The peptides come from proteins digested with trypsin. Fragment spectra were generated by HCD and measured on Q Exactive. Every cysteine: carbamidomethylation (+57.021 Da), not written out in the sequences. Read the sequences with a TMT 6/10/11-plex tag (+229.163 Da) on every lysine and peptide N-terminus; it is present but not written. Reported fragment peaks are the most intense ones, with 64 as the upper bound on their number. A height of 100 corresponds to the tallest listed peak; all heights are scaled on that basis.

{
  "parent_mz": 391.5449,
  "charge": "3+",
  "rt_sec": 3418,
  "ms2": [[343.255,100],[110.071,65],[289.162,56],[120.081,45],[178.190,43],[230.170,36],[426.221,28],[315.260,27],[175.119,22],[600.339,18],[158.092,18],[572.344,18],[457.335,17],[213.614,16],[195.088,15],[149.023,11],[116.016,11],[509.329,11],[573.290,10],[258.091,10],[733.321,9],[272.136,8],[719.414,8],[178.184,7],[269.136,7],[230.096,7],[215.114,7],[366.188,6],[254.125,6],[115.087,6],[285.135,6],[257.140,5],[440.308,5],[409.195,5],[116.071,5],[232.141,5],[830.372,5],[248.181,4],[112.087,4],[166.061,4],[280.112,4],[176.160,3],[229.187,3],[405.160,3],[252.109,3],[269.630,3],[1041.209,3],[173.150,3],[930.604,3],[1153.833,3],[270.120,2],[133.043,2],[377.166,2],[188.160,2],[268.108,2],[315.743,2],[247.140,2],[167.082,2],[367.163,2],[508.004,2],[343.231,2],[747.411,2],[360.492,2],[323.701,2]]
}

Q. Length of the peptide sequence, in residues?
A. It has 8 residues.

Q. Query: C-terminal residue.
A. Residue: arginine (R).

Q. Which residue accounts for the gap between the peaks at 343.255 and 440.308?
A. Observed difference: 97.053. Matching residue: proline (P). Residue mass: 97.053.

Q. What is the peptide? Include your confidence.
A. LPCFHGGR
Posterior probability: 99%
Next best: none close

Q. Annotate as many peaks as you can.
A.
* 175.119 = y1 +R
* 232.141 = y2 +G
* 289.162 = y3 +G
* 426.221 = y4 +H
* 213.614 = y4^2
* 573.290 = y5 +F
* 733.321 = y6 +C
* 367.163 = y6^2
* 830.372 = y7 +P
* 343.255 = b1 +L
* 440.308 = b2 +P
* 600.339 = b3 +C
* 747.411 = b4 +F
* 158.092 = y1-NH3
* 215.114 = y2-NH3
* 272.136 = y3-NH3
* 409.195 = y4-NH3
* 315.260 = a1
* 572.344 = a3
* 719.414 = a4
* 195.088 = int HG
* 230.096 = int PC-CO
* 252.109 = int HGG
* 257.140 = int FH-CO
* 258.091 = int PC
* 285.135 = int FH
* 405.160 = int PCF
* 110.071 = immonium H
* 112.087 = immonium R-NH3
* 120.081 = immonium F
* 133.043 = immonium C(cam)
* 230.170 = intact tag